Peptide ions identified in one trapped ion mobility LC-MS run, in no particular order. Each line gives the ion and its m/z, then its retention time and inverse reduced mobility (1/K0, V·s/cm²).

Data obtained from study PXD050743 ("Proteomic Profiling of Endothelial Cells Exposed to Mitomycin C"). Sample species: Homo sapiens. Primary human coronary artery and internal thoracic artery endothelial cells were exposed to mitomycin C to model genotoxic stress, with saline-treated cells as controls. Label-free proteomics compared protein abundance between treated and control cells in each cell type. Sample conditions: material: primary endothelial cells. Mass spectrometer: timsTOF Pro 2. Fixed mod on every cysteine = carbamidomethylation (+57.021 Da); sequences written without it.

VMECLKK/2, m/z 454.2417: 8.7 min, 1/K0 0.793
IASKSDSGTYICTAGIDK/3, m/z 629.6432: 19.1 min, 1/K0 0.837
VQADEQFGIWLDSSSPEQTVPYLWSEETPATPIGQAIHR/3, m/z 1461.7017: 60.6 min, 1/K0 1.251
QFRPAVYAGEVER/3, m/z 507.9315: 22.4 min, 1/K0 0.830
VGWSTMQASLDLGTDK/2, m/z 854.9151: 45.5 min, 1/K0 1.086
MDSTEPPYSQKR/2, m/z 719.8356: 9.3 min, 1/K0 0.966
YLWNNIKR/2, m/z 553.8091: 24.7 min, 1/K0 0.903
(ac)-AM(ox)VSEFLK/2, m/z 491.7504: 43.5 min, 1/K0 0.835
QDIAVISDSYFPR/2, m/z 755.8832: 44.0 min, 1/K0 1.031
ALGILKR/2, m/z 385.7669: 16.3 min, 1/K0 0.763
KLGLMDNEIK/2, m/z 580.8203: 23.0 min, 1/K0 0.928
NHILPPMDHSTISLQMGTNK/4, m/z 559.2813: 35.5 min, 1/K0 0.844
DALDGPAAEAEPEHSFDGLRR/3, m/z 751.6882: 28.0 min, 1/K0 0.926
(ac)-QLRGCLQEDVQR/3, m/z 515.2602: 17.8 min, 1/K0 0.725
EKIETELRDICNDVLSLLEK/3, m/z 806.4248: 62.0 min, 1/K0 0.939
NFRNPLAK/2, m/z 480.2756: 17.3 min, 1/K0 0.830
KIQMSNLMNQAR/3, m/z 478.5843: 22.8 min, 1/K0 0.779
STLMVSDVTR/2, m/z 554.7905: 22.8 min, 1/K0 0.878
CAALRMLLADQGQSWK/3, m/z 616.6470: 40.4 min, 1/K0 0.921
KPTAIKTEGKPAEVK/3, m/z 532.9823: 7.1 min, 1/K0 0.854
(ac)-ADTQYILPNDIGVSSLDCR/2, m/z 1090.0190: 54.1 min, 1/K0 1.212
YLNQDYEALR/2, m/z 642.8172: 22.9 min, 1/K0 0.943
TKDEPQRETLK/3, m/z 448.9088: 6.3 min, 1/K0 0.768
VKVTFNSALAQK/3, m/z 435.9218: 22.1 min, 1/K0 0.744
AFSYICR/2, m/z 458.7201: 19.9 min, 1/K0 0.804
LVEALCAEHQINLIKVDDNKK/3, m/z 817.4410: 33.9 min, 1/K0 1.067